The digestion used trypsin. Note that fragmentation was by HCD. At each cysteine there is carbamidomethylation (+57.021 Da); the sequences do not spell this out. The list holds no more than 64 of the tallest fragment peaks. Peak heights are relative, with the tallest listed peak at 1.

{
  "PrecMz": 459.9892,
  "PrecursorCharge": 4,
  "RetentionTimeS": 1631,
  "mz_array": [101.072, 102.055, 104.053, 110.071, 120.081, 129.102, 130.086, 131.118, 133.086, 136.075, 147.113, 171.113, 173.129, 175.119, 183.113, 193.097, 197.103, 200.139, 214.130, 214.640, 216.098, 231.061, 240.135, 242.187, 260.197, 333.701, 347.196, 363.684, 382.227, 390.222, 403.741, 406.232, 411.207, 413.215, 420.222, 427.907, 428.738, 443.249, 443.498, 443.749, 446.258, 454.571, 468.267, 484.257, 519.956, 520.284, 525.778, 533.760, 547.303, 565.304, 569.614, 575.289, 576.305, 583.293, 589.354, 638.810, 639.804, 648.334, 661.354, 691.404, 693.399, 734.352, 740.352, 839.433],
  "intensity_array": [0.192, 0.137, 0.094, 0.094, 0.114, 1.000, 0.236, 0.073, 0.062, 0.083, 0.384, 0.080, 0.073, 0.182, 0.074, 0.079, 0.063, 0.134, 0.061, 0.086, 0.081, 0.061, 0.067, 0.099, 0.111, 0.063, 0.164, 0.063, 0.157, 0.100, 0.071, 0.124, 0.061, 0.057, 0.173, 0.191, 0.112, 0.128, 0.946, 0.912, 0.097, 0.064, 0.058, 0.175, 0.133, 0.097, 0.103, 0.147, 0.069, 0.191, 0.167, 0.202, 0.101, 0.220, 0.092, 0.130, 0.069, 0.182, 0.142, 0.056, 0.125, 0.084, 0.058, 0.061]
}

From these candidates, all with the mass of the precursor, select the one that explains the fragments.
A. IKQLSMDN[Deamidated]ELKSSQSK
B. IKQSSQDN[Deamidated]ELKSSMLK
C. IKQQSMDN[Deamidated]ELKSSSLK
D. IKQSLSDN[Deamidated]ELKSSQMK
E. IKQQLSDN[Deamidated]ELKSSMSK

(B)

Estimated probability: 99%
Labelled peaks: {"147.113": "y1", "260.197": "y2", "565.304": "y5", "693.399": "y6", "347.196": "y6²⁺", "403.741": "y7²⁺", "468.267": "y8²⁺", "525.778": "y9²⁺", "583.293": "y10²⁺", "734.352": "y13²⁺", "575.289": "y15³⁺", "242.187": "b2", "129.102": "y1-H2O", "130.086": "y1-NH3", "638.810": "y11-NH3²⁺", "101.072": "immonium Q", "102.055": "immonium E", "104.053": "immonium M"}